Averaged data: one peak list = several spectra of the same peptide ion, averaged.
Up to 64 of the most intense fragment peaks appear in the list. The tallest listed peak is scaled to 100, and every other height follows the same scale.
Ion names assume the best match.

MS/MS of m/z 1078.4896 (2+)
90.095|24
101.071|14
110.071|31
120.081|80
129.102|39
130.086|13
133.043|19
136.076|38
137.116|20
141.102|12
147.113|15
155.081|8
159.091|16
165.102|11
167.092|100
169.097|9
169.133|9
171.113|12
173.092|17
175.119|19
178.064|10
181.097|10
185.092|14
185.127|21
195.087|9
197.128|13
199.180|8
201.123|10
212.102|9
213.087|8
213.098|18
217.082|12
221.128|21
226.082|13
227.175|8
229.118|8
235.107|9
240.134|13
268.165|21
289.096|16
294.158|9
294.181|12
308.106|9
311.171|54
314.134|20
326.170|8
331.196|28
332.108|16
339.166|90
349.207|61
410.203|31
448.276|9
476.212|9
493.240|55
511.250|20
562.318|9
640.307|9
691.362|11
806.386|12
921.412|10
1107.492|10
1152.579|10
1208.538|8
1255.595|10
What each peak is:
175.119	y1 +R
1152.579	y9
217.082	b2 +TD
332.108	b3 +D
120.081	immonium F
136.076	immonium Y
159.091	immonium W
Matches:
  TDDFTFNYGWTYNKLDR: good, 90%
Modifications: none
Calculated mass: 2154.9647 Da
Intensity explained: 15%
Protein match: Outer membrane protein assembly factor BamA (bamA, P0A940)
Organism: Escherichia coli

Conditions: The sample is from Escherichia coli. The fragmentation method was HCD.